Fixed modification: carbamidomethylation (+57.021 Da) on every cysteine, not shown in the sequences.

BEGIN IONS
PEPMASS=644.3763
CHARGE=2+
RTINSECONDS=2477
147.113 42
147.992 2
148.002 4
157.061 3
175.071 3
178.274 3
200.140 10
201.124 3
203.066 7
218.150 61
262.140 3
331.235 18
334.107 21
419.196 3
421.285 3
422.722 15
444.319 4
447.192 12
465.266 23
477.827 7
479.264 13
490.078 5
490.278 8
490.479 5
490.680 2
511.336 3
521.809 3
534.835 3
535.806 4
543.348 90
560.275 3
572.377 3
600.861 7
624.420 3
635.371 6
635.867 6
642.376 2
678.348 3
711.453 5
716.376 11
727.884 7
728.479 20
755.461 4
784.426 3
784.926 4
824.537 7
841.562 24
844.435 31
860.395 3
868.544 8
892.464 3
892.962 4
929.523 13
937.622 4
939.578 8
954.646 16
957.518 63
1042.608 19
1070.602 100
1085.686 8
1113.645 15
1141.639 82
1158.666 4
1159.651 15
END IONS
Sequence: SDMLIRQLLAK - confident, 99%
Modifications: none
Chemical formula: C56H102N16O16S
Theoretical neutral mass: 1286.7380 Da
Mass error: +0.0 ppm
Intensity explained: 85%
Measured neutral mass: 1286.738 Da
Interpreted peaks:
y1	147.113
a2	175.071
y2-H2O	200.140
y2-NH3	201.124
b2	203.066
y2	218.150
y3	331.235
b3	334.107
a4	419.196
y7++	421.285
b7++	422.722
y4	444.319
b4	447.192
y8++	477.827
b8++	479.264
int LIRQ	511.336
y9-NH3++	534.835
b9++	535.806
y9++	543.348
b5	560.275
y5	572.377
y10++	600.861
parent-H2O++	635.371
parent-NH3++	635.867
y6-NH3	711.453
b6	716.376
y6	728.479
y7-NH3	824.537
y7	841.562
b7	844.435
a8	929.523
y8-NH3	937.622
y8	954.646
b8	957.518
a9	1042.608
b9	1070.602
y9	1085.686
a10	1113.645
b10	1141.639

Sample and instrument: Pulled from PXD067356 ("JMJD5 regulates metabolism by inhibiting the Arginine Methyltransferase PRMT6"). Organisms in this study: Homo sapiens and Mus musculus. Conditions of this sample: genotype: JMJD5 wild type. Digestion was done with trypsin. Acquisition: HCD on Orbitrap Fusion Lumos.